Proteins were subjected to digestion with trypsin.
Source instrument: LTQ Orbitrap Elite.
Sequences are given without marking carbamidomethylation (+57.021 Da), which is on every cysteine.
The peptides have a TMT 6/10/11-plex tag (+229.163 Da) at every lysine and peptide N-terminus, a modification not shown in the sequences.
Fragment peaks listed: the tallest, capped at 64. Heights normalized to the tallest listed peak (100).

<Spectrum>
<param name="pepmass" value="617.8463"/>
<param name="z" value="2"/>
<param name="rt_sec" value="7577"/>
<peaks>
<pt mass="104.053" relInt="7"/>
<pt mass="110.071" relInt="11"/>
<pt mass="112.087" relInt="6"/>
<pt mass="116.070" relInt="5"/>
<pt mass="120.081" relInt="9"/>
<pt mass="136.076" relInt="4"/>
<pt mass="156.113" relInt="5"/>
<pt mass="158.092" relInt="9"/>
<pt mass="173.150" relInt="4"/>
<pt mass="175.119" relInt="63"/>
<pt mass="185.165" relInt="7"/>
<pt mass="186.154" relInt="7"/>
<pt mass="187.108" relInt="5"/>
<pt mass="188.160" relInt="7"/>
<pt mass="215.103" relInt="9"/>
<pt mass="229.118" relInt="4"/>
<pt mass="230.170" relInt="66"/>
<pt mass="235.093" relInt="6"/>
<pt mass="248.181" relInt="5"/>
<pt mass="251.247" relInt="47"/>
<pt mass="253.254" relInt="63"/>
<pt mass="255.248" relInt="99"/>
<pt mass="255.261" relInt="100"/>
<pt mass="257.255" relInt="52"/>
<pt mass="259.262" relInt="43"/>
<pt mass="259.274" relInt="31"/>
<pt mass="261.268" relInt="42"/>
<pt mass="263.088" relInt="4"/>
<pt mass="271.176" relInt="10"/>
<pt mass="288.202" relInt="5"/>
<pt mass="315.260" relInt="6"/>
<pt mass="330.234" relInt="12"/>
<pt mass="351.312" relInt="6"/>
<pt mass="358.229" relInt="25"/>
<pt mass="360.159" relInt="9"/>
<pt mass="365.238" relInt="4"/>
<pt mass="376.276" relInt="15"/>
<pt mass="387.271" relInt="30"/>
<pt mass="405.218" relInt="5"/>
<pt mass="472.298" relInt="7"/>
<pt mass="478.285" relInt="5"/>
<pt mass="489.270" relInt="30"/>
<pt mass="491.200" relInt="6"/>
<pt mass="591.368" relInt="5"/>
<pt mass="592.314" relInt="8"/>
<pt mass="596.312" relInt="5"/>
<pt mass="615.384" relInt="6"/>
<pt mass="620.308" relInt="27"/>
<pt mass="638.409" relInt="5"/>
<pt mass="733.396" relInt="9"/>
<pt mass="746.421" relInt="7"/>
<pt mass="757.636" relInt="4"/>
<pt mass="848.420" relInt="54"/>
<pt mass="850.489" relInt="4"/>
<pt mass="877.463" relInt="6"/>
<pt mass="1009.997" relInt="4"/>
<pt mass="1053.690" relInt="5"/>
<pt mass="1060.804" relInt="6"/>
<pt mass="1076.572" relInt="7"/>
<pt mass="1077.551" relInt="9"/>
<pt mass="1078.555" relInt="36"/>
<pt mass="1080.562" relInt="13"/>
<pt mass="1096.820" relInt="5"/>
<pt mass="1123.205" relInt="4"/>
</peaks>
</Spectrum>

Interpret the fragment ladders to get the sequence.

The precursor appears at m/z 617.8463 with charge 2+; its neutral mass is 1233.678 Da.

y ladder (C-terminus first), start = water + proton (19.018):
y1 175.119: +156.101 = R
y2 288.202: +113.083 = L/I
y3 387.271: +99.069 = V
y5 615.384: +228.113 = a mass that would fit D + L/I, or E + V, or M + P
y6 746.421: +131.037 = M
y7 877.463: +131.042 = M
Final y -> MH+: 357.22 = Q with the terminal +229.16

b ladder as read from the N-terminus, with a proton (1.007) as the base:
b1 358.229: +357.222 = Q with the terminal +229.16
b2 489.270: +131.041 = M
b3 620.308: +131.038 = M
b4 733.396: +113.088 = L/I
b5 848.420: +115.024 = D
Last b ion to MH+ minus water: 368.25 = a gap of unknown composition

QMMIDVLR is the matched peptide, and its calculated mass is 1233.678 Da. Note that the steps do not separate L from I.

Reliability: 99%
Peak assignments: imm M 104.053, imm R-NH3 112.087, y1-NH3+ 158.092, y1+ 175.119, intact tag 230.170, y2-NH3+ 271.176, y2+ 288.202, a1+ 330.234, b1+ 358.229, int MID 360.159, y3+ 387.271, b2+ 489.270, int MMID 491.200, a3+ 592.314, y5+ 615.384, b3+ 620.308, b4+ 733.396, y6+ 746.421, b5+ 848.420, y7+ 877.463